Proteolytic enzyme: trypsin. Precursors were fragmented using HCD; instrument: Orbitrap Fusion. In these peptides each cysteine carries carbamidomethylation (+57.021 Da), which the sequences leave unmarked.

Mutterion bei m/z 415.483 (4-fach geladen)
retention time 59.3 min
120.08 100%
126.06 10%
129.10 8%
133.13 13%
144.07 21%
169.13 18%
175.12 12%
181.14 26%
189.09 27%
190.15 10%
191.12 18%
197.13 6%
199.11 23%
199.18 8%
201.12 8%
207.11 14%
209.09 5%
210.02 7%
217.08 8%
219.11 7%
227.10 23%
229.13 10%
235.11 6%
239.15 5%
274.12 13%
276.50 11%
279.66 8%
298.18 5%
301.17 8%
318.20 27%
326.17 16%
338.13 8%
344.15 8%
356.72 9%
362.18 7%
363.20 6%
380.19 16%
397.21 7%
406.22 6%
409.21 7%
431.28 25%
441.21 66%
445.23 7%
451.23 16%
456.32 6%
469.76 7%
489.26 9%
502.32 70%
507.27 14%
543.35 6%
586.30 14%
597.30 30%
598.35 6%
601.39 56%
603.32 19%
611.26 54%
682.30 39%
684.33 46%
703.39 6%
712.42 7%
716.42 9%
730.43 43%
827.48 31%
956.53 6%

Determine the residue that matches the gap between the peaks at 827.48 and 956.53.
gap=129.05; residue=glutamate (E); residue mass=129.04

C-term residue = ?
Residue: arginine (R).

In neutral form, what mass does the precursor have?
In daltons, 1657.903, from (m/z − 1.00728) × 4.

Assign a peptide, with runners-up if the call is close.
1. DTGK[Label:2H(4)]TPVEPEVAIHR[Label:13C(6)] (prob. 0.99)

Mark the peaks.
y1 at 181.14 | a2 at 189.09 | b2 at 217.08 | y7 3+ at 276.50 | int. TPV at 298.18 | y2-NH3 at 301.17 | y2 at 318.20 | int. PVE at 326.17 | y6-H2O 2+ at 356.72 | b4 at 406.22 | y3 at 431.28 | y8-H2O 2+ at 469.76 | b5-H2O at 489.26 | y4 at 502.32 | b5 at 507.27 | y5 at 601.39 | b7 at 703.39 | y6-H2O at 712.42 | y6 at 730.43 | y7 at 827.48 | y8 at 956.53

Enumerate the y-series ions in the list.
y1, y2, y3, y4, y5, y6, y7 and y8.